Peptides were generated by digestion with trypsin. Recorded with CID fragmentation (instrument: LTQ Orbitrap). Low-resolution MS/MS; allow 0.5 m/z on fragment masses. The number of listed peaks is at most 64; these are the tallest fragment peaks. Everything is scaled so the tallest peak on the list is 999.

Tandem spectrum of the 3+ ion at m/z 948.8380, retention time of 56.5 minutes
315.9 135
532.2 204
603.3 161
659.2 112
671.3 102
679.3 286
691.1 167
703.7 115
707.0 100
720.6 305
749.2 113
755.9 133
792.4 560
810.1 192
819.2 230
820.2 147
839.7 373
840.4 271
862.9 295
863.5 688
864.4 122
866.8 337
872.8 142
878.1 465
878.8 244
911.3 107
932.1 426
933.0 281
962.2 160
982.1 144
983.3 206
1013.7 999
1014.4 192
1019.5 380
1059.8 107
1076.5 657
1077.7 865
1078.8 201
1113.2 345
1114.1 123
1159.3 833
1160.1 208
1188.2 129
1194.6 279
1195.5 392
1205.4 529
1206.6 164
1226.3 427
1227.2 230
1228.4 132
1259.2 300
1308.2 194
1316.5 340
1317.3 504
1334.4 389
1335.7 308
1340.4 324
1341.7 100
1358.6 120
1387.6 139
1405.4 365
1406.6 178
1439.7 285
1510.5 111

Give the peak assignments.
y5+ at 532.2 | y6+ at 679.3 | y7+ at 792.4 | y8+ at 863.5 | y9+ at 962.2 | y10+ at 1019.5 | y11+ at 1076.5 | y12+ at 1205.4 | y12++ at 603.3 | y13+ at 1334.4 | y14+ at 1405.4 | y14++ at 703.7 | y16++ at 810.1 | y17++ at 866.8 | y18++ at 932.1 | y19++ at 1013.7 | y20++ at 1077.7 | y21++ at 1159.3 | y22++ at 1194.6 | y23++ at 1259.2 | y23+++ at 839.7 | y24++ at 1316.5 | y24+++ at 878.1 | y25+++ at 911.3 | b6+ at 691.1 | b7+ at 819.2 | b8+ at 982.1 | b9+ at 1113.2 | b10+ at 1226.3 | b11+ at 1340.4 | b12++ at 720.6 | b13+ at 1510.5 | b13++ at 755.9 | y8+ isotope at 864.4 | b9+ isotope at 1114.1 | b10+ isotope at 1227.2

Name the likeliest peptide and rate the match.
1. LVDEAYKYMLNVAEEGGVALFVGTKK | 0.99

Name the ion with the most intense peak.
What appears at m/z 1013.7 is y19++, namely the last 19 residues (YMLNVAEEGGVALFVGTKK), charge 2+.